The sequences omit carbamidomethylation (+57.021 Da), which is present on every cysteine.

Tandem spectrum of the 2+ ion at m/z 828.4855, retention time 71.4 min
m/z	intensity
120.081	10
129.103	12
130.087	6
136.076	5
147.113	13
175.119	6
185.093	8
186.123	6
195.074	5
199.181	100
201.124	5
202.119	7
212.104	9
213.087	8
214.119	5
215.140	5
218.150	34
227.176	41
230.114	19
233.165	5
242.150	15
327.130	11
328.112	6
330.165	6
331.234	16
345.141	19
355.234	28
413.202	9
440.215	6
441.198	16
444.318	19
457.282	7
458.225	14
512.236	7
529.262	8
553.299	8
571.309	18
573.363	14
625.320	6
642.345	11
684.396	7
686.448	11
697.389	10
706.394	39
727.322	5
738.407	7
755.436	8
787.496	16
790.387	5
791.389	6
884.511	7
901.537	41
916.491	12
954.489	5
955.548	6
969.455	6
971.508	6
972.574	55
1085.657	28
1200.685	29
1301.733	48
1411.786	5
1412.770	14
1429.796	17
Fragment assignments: 147.113 (y1 +K), 218.150 (y2 +A), 331.234 (y3 +I), 444.318 (y4 +L), 573.363 (y5 +E), 686.448 (y6 +L), 787.496 (y7 +T), 901.537 (y8 +N), 972.574 (y9 +A), 1085.657 (y10 +L), 1200.685 (y11 +D), 1301.733 (y12 +T), 1429.796 (y13 +Q), 227.176 (b2 +LI), 355.234 (b3 +Q), 571.309 (b5 +TD), 684.396 (b6 +L), 755.436 (b7 +A), 129.103 (y1-H2O), 130.087 (y1-NH3), 201.124 (y2-NH3), 884.511 (y8-NH3), 955.548 (y9-NH3), 1411.786 (y13-H2O), 1412.770 (y13-NH3), 706.394 (y13-H2O²⁺), 553.299 (b5-H2O), 738.407 (b7-NH3), 199.181 (a2), 202.119 (internal QT-CO), 212.104 (internal QT-H2O), 215.140 (internal TL), 230.114 (internal QT), 242.150 (internal IQ), 327.130 (internal QTD-H2O), 330.165 (internal TDL), 345.141 (internal QTD), 458.225 (internal IQTD)
Possible identities:
1. LIQTDLANTLELIAK - confident
Modified residues: none | Mass error: +3.6 ppm | Share of listed intensity explained: 80% | Source protein: Glutathione hydrolase proenzyme (ggt, A0A6L9JMZ4) | Neutral mass: 1654.956 Da

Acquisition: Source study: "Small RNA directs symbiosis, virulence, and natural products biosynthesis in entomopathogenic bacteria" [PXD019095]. The origin of the sample is Photorhabdus laumondii. Digest: trypsin. Instrument: Q Exactive.